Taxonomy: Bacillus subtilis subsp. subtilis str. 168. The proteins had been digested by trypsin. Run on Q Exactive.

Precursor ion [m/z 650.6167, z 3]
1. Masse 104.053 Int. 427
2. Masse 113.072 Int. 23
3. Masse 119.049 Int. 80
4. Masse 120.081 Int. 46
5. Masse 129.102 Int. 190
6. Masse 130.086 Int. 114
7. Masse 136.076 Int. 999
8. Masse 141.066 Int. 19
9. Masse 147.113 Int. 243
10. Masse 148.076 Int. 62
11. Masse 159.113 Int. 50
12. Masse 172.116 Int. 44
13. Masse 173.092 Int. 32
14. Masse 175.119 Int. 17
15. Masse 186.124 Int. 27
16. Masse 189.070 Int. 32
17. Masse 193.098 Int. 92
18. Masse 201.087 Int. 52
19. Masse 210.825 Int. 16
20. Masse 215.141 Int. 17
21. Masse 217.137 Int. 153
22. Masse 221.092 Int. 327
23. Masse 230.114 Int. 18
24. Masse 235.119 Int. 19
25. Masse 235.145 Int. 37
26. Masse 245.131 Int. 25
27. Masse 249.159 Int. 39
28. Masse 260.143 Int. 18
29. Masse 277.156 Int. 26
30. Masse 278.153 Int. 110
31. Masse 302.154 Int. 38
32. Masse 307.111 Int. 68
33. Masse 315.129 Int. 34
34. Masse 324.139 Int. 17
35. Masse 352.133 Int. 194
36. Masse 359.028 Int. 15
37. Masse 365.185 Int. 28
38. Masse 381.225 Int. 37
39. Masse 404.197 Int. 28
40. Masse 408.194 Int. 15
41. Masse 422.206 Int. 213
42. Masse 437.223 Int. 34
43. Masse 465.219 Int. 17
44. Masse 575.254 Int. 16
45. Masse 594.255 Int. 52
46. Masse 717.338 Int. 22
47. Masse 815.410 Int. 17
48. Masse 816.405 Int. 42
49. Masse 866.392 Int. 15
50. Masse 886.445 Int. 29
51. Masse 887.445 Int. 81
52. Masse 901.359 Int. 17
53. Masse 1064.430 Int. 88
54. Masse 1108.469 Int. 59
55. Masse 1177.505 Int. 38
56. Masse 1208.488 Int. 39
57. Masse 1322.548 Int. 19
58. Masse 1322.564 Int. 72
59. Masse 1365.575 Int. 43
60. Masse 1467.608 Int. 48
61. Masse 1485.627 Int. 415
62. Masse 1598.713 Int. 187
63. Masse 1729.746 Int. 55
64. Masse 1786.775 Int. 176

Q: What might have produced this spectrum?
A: YGMIYVDRDNEGN[Deamidated]GSMK [98%]

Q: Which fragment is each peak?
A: 104.053 = imm. M | 129.102 = y1-18 | 130.086 = y1-17 | 136.076 = imm. Y | 147.113 = y1 | 189.070 = internal GM | 193.098 = a2 | 217.137 = internal MI-28 | 221.092 = b2 | 245.131 = internal MI | 249.159 = internal IY-28 | 260.143 = y2-18 | 277.156 = internal IY | 278.153 = y2 | 302.154 = internal GMI | 324.139 = a3 | 352.133 = b3 | 365.185 = y3 | 404.197 = y4-18 | 408.194 = internal MIY | 422.206 = y4 | 437.223 = a4 | 465.219 = b4 | 594.255 = y6 | 1108.469 = y10 | 1322.564 = y12 | 1467.608 = y13-18 | 1485.627 = y13 | 1598.713 = y14 | 1729.746 = y15 | 1786.775 = y16

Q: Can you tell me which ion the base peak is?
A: At m/z 136.076 the ion is imm. Y, which denotes the immonium ion of tyrosine.

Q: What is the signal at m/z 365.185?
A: That peak, m/z 365.185, is y3: the last 3 residues (SMK), charge 1+.